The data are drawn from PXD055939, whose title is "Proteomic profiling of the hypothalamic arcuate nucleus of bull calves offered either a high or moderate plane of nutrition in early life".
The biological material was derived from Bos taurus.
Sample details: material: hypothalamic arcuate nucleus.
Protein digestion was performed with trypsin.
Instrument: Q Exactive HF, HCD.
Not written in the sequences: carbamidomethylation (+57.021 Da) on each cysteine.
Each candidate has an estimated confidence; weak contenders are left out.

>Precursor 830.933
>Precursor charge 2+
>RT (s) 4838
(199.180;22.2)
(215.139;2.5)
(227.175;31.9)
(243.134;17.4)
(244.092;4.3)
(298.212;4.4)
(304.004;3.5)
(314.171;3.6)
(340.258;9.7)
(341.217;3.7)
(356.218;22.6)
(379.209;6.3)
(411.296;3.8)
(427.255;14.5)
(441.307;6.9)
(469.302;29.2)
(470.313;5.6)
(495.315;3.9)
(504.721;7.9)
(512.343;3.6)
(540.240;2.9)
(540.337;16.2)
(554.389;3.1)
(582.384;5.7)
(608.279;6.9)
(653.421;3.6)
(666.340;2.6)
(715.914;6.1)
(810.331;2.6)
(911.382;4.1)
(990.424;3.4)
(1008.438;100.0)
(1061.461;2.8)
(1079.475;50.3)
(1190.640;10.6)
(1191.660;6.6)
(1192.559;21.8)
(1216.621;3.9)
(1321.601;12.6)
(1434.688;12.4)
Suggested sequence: IILEIAPTSDNDFGR
P(correct): 99%
Modified residues: none | Elemental formula: C73H117N19O25 | Calculated monoisotopic mass: 1659.8468 Da | Backbone bonds with an ion: 9 of 14 | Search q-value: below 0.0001 | From protein: Neural cell adhesion molecule 2 (NCAM2, A0A3Q1MA33) | Protein's organism: Bos taurus | Order not shown by the fragments: S9-D10, N11-D12, F13-R15
Identified fragments: 1008.438: y9, 1079.475: y10, 227.175: b2, 469.302: b4, 356.218: internal ILE, 199.180: a2, 1192.559: y11, 243.134: internal LE, 427.255: internal LEIA, 1321.601: y12, 1434.688: y13, 340.258: b3, 504.721: y9 2+, 608.279: y5, 441.307: a4, 379.209: y3, 582.384: b5, 911.382: y8, 314.171: internal EIA, 653.421: b6, 990.424: y9-H2O, 554.389: a5, 540.240: y10 2+, 1061.461: y10-H2O, 810.331: y7, 215.139: internal LE-CO